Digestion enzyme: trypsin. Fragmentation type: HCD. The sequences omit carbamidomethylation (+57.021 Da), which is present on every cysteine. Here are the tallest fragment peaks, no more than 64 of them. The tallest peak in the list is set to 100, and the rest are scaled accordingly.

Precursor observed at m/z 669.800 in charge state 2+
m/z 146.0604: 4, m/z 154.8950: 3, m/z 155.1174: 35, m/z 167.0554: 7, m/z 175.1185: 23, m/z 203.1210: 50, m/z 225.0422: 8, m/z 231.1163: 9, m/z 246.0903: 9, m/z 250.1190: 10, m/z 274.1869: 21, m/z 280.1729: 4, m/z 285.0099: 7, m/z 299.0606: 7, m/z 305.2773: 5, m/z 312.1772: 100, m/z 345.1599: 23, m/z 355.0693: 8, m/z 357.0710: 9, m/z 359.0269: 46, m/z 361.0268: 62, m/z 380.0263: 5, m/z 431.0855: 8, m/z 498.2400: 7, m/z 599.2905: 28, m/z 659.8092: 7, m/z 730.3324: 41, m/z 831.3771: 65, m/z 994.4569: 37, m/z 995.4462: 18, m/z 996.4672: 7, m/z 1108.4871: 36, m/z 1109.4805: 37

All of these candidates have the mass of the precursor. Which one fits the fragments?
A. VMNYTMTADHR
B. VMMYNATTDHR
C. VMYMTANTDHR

Answer: A, VMNYTMTADHR.

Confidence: 99%
Fragment annotation:
m/z 175.12: y1
m/z 312.18: y2
m/z 498.24: y4
m/z 599.29: y5
m/z 730.33: y6
m/z 831.38: y7
m/z 1108.49: y9
m/z 231.12: b2
m/z 345.16: b3
m/z 203.12: a2
m/z 246.09: int MN